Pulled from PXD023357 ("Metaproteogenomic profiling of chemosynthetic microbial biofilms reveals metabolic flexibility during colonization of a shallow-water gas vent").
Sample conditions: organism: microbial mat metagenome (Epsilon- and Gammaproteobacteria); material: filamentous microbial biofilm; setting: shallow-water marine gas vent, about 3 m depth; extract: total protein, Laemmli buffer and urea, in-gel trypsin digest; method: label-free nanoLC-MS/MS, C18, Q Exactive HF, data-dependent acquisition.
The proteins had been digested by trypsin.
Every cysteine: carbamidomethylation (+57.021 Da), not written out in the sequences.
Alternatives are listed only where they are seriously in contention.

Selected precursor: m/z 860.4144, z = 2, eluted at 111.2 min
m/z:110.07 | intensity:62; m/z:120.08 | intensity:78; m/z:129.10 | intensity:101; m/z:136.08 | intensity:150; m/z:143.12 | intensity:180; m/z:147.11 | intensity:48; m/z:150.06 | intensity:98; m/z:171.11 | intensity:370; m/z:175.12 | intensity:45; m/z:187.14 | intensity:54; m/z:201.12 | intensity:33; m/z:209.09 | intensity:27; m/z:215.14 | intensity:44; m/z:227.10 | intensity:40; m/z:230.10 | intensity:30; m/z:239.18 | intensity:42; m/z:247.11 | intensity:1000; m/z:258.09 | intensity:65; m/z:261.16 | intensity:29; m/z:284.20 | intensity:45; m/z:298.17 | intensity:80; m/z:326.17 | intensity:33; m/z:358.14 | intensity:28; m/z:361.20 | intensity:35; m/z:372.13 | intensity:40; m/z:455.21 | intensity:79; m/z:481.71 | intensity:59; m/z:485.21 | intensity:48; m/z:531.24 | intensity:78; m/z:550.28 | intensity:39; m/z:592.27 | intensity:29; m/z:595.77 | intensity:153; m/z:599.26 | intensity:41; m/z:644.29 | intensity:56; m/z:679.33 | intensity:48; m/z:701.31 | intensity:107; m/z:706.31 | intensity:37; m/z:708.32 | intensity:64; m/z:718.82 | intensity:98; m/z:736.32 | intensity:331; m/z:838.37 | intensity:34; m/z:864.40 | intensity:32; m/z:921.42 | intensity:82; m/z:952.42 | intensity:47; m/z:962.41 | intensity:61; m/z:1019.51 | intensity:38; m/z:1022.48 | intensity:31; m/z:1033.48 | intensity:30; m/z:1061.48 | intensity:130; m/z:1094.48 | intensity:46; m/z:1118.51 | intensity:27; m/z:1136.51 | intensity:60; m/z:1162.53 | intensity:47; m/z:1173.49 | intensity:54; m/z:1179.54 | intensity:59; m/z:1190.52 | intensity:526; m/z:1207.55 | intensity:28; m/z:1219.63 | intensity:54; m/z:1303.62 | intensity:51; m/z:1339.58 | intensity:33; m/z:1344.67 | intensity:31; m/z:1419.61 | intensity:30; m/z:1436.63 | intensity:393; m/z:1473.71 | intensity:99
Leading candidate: AVIPCNINHPEVEPM, probability 99%
PTMs: only the fixed ones
Mass error: +1.3 ppm
Intensity explained: 58%
Bonds covered: 10 of 14
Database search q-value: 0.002
Precursor neutral mass: 1718.814 Da
Cleavage: one end was not made by the enzyme
Residues whose order the peaks leave open: A1-V2, N6-I7, P10-V12
Peak identities: {"H immonium": 110.07, "a2": 143.12, "y1": 150.06, "b2": 171.11, "internal PE-H2O": 209.09, "internal PE": 227.10, "internal PC-CO": 230.10, "y2": 247.11, "internal PC": 258.09, "b3": 284.20, "internal PEV": 326.17, "y3-H2O": 358.14, "internal PCN": 372.13, "internal PEVE": 455.21, "internal IPCN": 485.21, "internal PCNIN": 599.26, "y6": 701.31, "y12++": 718.82, "internal PCNINH": 736.32, "y7": 838.37, "y8": 952.42, "b9": 1019.51, "y10": 1179.54, "y11": 1339.58, "b12": 1344.67, "y12-NH3": 1419.61, "y12": 1436.63, "b13": 1473.71}